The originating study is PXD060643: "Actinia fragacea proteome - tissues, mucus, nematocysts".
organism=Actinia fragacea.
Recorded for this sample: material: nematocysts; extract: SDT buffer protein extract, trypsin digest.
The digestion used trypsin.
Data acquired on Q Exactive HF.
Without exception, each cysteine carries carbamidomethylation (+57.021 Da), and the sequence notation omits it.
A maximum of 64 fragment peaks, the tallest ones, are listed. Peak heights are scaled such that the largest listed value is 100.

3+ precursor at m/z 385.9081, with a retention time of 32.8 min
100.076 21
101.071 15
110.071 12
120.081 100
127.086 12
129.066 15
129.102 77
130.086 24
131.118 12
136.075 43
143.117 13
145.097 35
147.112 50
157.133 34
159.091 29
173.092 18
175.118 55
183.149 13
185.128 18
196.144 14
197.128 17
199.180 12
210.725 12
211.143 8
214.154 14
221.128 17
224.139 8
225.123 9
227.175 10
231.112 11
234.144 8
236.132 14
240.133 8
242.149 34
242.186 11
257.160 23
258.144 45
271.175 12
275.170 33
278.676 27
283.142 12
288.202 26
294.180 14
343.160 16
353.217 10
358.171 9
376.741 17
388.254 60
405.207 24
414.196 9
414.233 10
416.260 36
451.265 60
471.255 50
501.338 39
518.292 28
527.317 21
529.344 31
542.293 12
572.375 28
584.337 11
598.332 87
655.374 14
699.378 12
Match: LKNDLAILQK
Reliability: 0.99
Mods: none | Formula: C52H94N14O15 | Mass error: +0.1 ppm | Matched intensity: 33% | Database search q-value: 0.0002 | Measured neutral mass: 1154.702 Da
Assignments:
y(1)-H2O	129.10
y(3)	388.25
b(4)	471.26
y(1)	147.11
y(2)-NH3	258.14
y(4)	501.34
y(2)	275.17
y(5)	572.38
y(1)-NH3	130.09
y(2)-H2O	257.16
internal-NDL	343.16
imm. Q	101.07
b(4)^2	236.13
b(6)	655.37
b(2)	242.19
b(5)	584.34
internal-KND	358.17
internal-NDLA	414.20